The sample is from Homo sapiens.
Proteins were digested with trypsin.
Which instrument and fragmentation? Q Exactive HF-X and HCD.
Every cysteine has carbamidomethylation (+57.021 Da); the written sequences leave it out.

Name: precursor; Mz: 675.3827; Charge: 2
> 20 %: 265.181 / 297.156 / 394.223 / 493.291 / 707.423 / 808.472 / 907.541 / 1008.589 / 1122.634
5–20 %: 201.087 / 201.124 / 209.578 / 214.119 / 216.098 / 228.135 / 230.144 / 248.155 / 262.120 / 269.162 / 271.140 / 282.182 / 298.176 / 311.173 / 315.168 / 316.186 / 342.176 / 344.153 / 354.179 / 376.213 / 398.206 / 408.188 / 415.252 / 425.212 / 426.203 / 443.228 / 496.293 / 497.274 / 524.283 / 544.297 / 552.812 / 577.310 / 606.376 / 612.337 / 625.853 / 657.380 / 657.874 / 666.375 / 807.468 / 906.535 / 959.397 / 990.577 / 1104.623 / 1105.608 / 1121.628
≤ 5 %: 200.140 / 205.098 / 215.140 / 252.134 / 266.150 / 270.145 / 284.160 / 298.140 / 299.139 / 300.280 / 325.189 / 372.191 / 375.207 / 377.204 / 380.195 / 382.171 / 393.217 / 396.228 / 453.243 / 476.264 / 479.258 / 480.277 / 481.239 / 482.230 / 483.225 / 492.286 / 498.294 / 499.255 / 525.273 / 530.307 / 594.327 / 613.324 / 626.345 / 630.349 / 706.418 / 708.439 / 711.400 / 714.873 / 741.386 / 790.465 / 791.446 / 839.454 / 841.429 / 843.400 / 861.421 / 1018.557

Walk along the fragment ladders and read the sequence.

For the precursor at m/z 675.3827 in charge state 2+, the neutral mass is 1348.751 Da.

y series, C-terminal residue first, counted from water plus a proton (19.018):
y? 265.181: +246.163 = a gap that this step does not resolve
y? 394.223: +129.042 = E
y? 493.291: +99.068 = V
y? 606.376: +113.085 = L/I
y? 707.423: +101.047 = T
y? 808.472: +101.049 = T
y? 907.541: +99.069 = V
y? 1008.589: +101.048 = T
y? 1122.634: +114.045 = N
Final y -> MH+: 227.12 = a mass that would fit A + R, or L/I + N, or Q + V

b-ion series, N-terminus onward, starting at 1.007 (a proton):
b? 228.135: +227.128 = a mass that would fit A + R, or L/I + N, or Q + V
b? 342.176: +114.041 = N
b? 443.228: +101.052 = T

Partial sequence: <gap 227.128>NTVTTLVE<gap 246.163>. L stands for leucine or isoleucine, which have the same mass.

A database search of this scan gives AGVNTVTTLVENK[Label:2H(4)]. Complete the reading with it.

AGV accounts for the 227.128 gap (calc. 227.127).
NK[Label:2H(4)] accounts for the 246.163 gap (calc. 246.163).
Whole peptide: calculated 1348.750 Da, measured 1348.751.

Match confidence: high
What each peak is:
y2: 265.181
y3: 394.223
y4: 493.291
y5: 606.376
y6: 707.423
y7: 808.472
y8: 907.541
y9: 1008.589
y10: 1122.634
b3: 228.135
b4: 342.176
b5: 443.228
y2-NH3: 248.155
y3-H2O: 376.213
y4-NH3: 476.264
y7-H2O: 790.465
y7-NH3: 791.446
y7-NH3^2: 396.228
y9-H2O: 990.577
y10-H2O: 1104.623
y10-NH3: 1105.608
y10-H2O^2: 552.812
b5-H2O: 425.212
b5-NH3: 426.203
b6-H2O: 524.283
a3: 200.140
prec-H2O^2: 666.375
TV internal: 201.124
VN internal: 214.119
TL internal: 215.140
NT internal: 216.098
GVN internal: 271.140
VNT-H2O internal: 297.156
TTL-H2O internal: 298.176
VNT internal: 315.168
TTL internal: 316.186
GVNT internal: 372.191
VTTL internal: 415.252